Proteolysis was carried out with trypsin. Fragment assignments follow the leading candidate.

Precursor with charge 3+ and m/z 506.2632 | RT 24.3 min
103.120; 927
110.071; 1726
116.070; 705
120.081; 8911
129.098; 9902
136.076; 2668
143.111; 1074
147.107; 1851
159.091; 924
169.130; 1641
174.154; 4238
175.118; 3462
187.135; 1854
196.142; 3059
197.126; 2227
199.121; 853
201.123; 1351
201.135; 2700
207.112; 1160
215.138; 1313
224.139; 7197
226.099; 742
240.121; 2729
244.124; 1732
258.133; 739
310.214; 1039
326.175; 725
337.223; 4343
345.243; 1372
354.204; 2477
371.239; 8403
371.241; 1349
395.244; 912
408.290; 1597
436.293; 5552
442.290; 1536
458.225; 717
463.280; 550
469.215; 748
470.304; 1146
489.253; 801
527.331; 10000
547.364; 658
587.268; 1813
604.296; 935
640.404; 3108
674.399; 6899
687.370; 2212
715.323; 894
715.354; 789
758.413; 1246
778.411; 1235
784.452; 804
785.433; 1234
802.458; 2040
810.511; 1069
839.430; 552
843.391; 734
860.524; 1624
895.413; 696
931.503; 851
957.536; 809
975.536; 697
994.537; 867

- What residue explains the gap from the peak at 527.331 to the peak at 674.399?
  The two peaks differ by 147.068; this matches phenylalanine (F), residue mass 147.068.

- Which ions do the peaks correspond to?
  120.08	Imm-F
175.12	y1
215.14	b2
326.18	b3-H2O
371.24	y3
458.23	b4
470.30	y4
527.33	y5
587.27	b5
674.40	y6
715.32	b6
785.43	y7-NH3
802.46	y7
843.39	b7

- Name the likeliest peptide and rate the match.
  LTENEQQFGVPVR [99%]

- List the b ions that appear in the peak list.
  b2, b4, b5, b6 and b7.